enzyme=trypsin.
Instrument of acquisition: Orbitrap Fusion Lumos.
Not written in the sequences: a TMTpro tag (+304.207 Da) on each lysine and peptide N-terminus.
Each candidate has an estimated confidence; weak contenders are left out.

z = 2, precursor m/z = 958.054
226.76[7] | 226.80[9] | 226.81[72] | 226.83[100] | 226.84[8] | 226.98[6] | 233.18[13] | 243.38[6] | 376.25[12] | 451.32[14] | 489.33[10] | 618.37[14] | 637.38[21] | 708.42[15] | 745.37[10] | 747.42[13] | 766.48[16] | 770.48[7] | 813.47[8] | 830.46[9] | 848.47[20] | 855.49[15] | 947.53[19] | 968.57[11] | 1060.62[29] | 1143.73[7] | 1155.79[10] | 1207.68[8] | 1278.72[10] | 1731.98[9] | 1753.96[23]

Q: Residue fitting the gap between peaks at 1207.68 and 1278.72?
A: The interval measures 71.04 and matches alanine (A), residue mass 71.04.

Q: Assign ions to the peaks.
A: 451.32 is y1, 637.38 is y3, 708.42 is y4, 855.49 is y5, 968.57 is y6, 376.25 is b1, 489.33 is b2, 618.37 is b3, 747.42 is b4, 848.47 is b5, 947.53 is b6, 1060.62 is b7, 1207.68 is b8, 1278.72 is b9, 830.46 is b5-H2O

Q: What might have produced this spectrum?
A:
- ALEETVLFAGQ(deam)K (95%)

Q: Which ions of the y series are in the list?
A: y1, y3, y4, y5 and y6.